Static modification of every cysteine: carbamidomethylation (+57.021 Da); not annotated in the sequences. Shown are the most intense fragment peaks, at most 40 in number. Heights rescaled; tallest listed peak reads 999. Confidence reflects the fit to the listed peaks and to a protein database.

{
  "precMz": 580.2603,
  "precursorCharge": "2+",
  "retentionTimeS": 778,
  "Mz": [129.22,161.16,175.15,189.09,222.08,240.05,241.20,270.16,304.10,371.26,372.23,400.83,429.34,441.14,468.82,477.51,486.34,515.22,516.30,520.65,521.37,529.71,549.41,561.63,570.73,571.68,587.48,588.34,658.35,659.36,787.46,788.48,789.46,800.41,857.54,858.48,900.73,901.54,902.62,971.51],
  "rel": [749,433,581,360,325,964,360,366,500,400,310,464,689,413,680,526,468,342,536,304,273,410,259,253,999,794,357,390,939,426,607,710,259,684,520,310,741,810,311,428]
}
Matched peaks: 161.16 a2, 175.15 y1, 189.09 b2, 304.10 y2, 400.83 y6++, 441.14 y3, 486.34 y8++, 529.71 y9++, 588.34 y4, 800.41 y6, 857.54 y7, 858.48 y7 isotope, 971.51 y8
Sequence: TSNGPDFHER
Match confidence: almost certain
Modified residues: none
Molecular formula: C48H70N16O18
Precursor error: +0.6 ppm
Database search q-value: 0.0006
Source protein: Sulfite reductase [NADPH] hemoprotein beta-component (cysI, A9W4X6)
Precursor neutral mass: 1158.506 Da

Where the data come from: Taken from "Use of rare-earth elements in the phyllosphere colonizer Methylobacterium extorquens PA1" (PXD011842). Biological source: Methylorubrum extorquens PA1. The sample: strain: PA1; material: bacterial cells. Proteolysis: trypsin. Instrument used: Orbitrap Fusion. Fragmentation used: HCD. Fragment m/z values are accurate only to about 0.5.